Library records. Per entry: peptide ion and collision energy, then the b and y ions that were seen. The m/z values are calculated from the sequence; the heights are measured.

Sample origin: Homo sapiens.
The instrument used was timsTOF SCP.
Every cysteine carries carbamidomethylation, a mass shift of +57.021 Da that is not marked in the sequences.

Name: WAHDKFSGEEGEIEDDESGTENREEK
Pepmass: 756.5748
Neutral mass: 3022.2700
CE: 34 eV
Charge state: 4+
# mz | rel_int % | ion
276.155 | 57 | y2
393.190 | 53 | b6++
395.183 | 66 | b3
436.706 | 65 | b7++
510.210 | 43 | b4
529.738 | 34 | b9++
594.259 | 100 | b10++
675.342 | 32 | y5
687.292 | 53 | b12++
704.795 | 73 | y12++
769.316 | 63 | y13++
808.355 | 53 | b14++
825.858 | 55 | y14++
865.868 | 13 | b15++
872.405 | 13 | b7
890.379 | 82 | y15++
918.890 | 89 | y16++
923.382 | 54 | b16++
962.454 | 46 | y8
983.411 | 49 | y17++
1031.419 | 35 | b18++
1049.486 | 25 | y9
1110.454 | 14 | b20++
1119.959 | 54 | y20++

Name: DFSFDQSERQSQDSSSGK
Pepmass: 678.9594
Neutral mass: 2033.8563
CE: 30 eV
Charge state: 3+
# mz | rel_int % | ion
263.103 | 100 | b2
350.135 | 67 | b3
465.230 | 53 | y5
580.257 | 44 | y6
612.230 | 28 | b5
712.324 | 47 | y13++
769.838 | 62 | y14++
843.372 | 99 | y15++
886.888 | 94 | y16++

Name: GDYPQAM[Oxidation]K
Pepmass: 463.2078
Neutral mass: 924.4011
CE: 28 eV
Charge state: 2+
# mz | rel_int % | ion
294.148 | 43 | y2
336.119 | 34 | b3
365.185 | 91 | y3
493.244 | 100 | y4
561.230 | 14 | b5
590.297 | 18 | y5
753.360 | 52 | y6
779.303 | 26 | b7

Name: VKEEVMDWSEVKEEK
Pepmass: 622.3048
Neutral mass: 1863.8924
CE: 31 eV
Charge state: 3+
# mz | rel_int % | ion
276.155 | 69 | y2
316.684 | 100 | y5++
357.213 | 52 | b3
405.198 | 13 | y3
486.256 | 40 | b4
509.239 | 91 | b8++
517.761 | 45 | y8++
533.293 | 51 | y4
575.275 | 57 | y9++
585.324 | 41 | b5
632.361 | 64 | y5
690.329 | 67 | y11++
754.851 | 56 | y12++
761.404 | 41 | y6
819.372 | 73 | y13++
831.392 | 56 | b7
848.436 | 82 | y7
883.419 | 72 | y14++
1034.515 | 43 | y8
1149.542 | 44 | y9

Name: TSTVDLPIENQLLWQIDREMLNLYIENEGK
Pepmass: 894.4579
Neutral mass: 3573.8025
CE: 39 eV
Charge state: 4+
# mz | rel_int % | ion
290.135 | 82 | b3
333.177 | 48 | y3
345.177 | 50 | y6++
389.203 | 100 | b4
447.220 | 40 | y4
504.230 | 18 | b5
540.272 | 63 | y9++
576.262 | 31 | y5
617.314 | 65 | b6
662.334 | 55 | y11++
689.346 | 65 | y6
714.367 | 48 | b7
804.906 | 49 | y13++
827.451 | 20 | b8
852.410 | 71 | y7
862.420 | 23 | y14++
918.962 | 70 | y15++
956.494 | 25 | b9
965.494 | 38 | y8
982.991 | 55 | y16++
1062.060 | 30 | b18++
1070.536 | 27 | b10
1076.031 | 36 | y17++
1079.537 | 27 | y9
1132.573 | 63 | y18++
1189.115 | 61 | y19++
1192.102 | 50 | b20++
1192.621 | 61 | y10
1198.595 | 5 | b11
1248.644 | 42 | b21++
1311.679 | 40 | b12
1424.763 | 6 | b13

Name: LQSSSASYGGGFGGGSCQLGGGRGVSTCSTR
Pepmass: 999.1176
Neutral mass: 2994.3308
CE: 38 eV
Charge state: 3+
# mz | rel_int % | ion
242.150 | 57 | b2
329.182 | 39 | b3
503.246 | 49 | b5
523.229 | 42 | y4
574.283 | 30 | b6
597.786 | 100 | y12++
661.315 | 34 | b7
870.399 | 80 | y17++
927.421 | 86 | y19++
1000.955 | 49 | y20++
1086.487 | 79 | y23++
1247.053 | 51 | y26++
1377.601 | 93 | y29++

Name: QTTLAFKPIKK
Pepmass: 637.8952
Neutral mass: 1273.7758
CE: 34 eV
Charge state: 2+
# mz | rel_int % | ion
275.208 | 67 | y2
331.161 | 27 | b3
444.245 | 61 | b4
485.345 | 61 | y4
515.282 | 35 | b5
613.440 | 55 | y5
662.351 | 31 | b6
760.508 | 53 | y6
790.446 | 28 | b7
831.545 | 100 | y7
944.629 | 87 | y8
1000.583 | 12 | b9
1045.677 | 42 | y9
1128.678 | 52 | b10
1146.724 | 54 | y10